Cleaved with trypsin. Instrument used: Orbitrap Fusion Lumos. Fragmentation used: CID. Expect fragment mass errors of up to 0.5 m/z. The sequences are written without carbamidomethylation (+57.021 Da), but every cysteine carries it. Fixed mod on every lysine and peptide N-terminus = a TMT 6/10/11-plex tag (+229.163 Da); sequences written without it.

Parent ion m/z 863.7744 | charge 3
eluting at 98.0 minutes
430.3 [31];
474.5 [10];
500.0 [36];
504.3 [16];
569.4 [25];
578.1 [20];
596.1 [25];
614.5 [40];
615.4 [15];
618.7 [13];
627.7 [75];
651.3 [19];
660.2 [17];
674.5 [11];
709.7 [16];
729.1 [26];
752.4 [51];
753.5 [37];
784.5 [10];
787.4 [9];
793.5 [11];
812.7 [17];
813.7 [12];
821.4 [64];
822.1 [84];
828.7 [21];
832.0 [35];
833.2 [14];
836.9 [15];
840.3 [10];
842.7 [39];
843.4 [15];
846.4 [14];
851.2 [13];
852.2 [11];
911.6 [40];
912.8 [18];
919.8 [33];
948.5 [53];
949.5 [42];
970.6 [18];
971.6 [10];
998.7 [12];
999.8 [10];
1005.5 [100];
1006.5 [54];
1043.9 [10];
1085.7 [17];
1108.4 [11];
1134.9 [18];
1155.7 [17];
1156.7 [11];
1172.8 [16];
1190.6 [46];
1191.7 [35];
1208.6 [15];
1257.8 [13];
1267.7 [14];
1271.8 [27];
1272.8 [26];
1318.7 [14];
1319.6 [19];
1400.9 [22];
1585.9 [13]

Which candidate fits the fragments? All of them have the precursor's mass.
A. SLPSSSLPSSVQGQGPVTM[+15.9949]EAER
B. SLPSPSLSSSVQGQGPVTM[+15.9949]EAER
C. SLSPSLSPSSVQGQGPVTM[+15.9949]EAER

Result: B, SLPSPSLSSSVQGQGPVTM[+15.9949]EAER.

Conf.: firm
Assignments:
ion	m/z
y4	504.3
y5	651.3
y6	752.4
y8	948.5
y9	1005.5
y11	1190.6
y11++	596.1
y12	1318.7
y12++	660.2
y13++	709.7
y16++	840.3
b2	430.3
b4	614.5
b7	911.6
b8	998.7
b8++	500.0
b9	1085.7
b10	1172.8
b11	1271.8
b13++	729.1
b15++	821.4
b17++	919.8
b19++	1043.9
b20++	1108.4
y15-H2O++	787.4
b11-H2O++	627.7
b15-H2O++	812.7
b4 iso1	615.4
b7 iso1	912.8
b8 iso1	999.8
y9 iso1	1006.5
y11 iso1	1191.7
b11 iso1	1272.8